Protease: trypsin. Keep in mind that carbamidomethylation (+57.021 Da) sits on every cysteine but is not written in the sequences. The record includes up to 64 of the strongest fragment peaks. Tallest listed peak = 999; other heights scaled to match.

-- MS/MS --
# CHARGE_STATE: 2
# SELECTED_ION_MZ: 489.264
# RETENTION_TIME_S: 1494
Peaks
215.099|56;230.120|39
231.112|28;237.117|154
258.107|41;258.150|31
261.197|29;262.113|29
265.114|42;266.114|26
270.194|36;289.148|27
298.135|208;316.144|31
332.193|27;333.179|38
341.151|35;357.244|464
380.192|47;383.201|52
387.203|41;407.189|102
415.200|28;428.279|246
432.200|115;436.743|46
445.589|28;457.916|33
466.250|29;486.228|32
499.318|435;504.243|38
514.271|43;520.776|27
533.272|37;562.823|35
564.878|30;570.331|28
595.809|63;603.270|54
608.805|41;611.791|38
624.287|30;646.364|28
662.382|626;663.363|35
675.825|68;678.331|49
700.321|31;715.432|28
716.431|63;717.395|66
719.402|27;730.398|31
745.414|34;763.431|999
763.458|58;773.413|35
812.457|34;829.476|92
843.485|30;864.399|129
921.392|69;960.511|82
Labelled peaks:
- y3+, 357.244
- y4+, 428.279
- y5+, 499.318
- y6+, 662.382
- y7+, 763.431
- b2+, 215.099
- b3+, 316.144
- y7-H2O+, 745.414
- b3-H2O+, 298.135
- b6-H2O+, 603.270
- b7-H2O+, 700.321
- internal TY, 265.114
- internal TYAA, 407.189
Best candidate: DVTYAAPLK
Probability: 0.99
Not ruled out: none close
Modifications: none
Share of listed intensity explained: 59%
Cleavages seen: 5 of 8
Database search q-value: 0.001